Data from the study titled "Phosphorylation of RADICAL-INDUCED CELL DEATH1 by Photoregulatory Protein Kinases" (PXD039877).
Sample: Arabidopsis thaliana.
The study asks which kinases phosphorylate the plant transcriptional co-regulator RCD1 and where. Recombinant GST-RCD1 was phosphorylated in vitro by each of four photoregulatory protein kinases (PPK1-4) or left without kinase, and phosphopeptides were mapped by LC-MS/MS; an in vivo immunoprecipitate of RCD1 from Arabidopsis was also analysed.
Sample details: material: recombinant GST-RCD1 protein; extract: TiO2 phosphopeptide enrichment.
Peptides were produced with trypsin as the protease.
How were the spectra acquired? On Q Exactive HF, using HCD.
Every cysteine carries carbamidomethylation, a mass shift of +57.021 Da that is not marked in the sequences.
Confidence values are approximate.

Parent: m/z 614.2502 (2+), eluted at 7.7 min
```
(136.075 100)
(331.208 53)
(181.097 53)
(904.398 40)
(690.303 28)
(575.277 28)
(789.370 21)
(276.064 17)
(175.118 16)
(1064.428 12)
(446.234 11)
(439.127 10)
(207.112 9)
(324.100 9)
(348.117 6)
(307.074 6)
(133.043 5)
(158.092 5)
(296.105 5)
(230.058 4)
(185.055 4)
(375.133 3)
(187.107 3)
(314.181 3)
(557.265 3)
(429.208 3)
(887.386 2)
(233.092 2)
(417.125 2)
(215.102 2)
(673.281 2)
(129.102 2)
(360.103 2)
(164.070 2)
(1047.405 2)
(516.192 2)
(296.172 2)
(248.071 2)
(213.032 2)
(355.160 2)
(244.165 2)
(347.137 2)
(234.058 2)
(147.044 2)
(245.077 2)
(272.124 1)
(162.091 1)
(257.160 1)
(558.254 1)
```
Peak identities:
| m/z | ion |
|---|---|
| 175.118 | y1 |
| 331.208 | y3 |
| 446.234 | y4 |
| 575.277 | y5 |
| 690.303 | y6 |
| 789.370 | y7 |
| 904.398 | y8 |
| 1064.428 | y9 |
| 324.100 | b2 |
| 439.127 | b3 |
| 158.092 | y1-NH3 |
| 257.160 | y2-NH3 |
| 314.181 | y3-NH3 |
| 429.208 | y4-NH3 |
| 557.265 | y5-H2O |
| 558.254 | y5-NH3 |
| 673.281 | y6-NH3 |
| 1047.405 | y9-NH3 |
| 296.105 | a2 |
| 187.107 | internal DV-CO |
| 215.102 | internal DV |
| 245.077 | internal DE |
| 248.071 | internal CD-CO |
| 272.124 | internal N[+0.9840]GV |
| 276.064 | internal CD |
| 360.103 | internal DEN[+0.9840] |
| 375.133 | internal CDV |
| 417.125 | internal DEN[+0.9840]G |
| 133.043 | Imm-C(cam) |
| 136.075 | Imm-Y |
Rank 1: YCDVDEN[+0.9840]GVR
Probability: 99%
Mods: deamidation on N7; Molecular formula: C49H74N14O21S; Calculated mass: 1226.4874 Da; Backbone bonds with an ion: 8 of 9; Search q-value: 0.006; Stretches of unproven order: G8-V9